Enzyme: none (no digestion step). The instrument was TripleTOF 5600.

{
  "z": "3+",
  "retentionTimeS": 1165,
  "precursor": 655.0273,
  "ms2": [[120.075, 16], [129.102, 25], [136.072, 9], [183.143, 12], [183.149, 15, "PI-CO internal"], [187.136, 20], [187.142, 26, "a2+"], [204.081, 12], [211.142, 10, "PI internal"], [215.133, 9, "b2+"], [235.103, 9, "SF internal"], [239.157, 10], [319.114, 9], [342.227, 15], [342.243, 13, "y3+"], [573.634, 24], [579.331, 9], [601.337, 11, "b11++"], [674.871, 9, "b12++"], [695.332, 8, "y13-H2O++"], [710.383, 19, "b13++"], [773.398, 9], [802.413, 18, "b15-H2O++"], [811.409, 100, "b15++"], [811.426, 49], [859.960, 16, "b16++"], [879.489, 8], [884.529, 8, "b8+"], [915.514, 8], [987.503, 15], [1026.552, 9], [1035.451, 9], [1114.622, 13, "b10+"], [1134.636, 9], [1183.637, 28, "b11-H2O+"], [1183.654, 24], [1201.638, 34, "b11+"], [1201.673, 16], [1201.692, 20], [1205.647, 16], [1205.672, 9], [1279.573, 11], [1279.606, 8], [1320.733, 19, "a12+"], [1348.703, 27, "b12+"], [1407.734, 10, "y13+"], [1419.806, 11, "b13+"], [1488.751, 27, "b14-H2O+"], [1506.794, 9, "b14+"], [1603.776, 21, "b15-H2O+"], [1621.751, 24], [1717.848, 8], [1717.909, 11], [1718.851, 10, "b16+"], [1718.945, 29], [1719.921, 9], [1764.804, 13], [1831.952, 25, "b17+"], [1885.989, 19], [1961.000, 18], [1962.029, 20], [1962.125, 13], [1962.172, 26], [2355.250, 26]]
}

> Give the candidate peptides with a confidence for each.
TIKNVRTATESFASDPIL - 0.99

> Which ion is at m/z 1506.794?
It is b14+ at m/z 1506.794: the first 14 residues (TIKNVRTATESFAS), charge 1+.

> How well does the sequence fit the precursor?
That is an error of +9.1 ppm, since the calculated m/z is 655.0213.

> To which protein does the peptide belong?
Pyruvate kinase PKM (PKM, P14618), residues 87 to 104.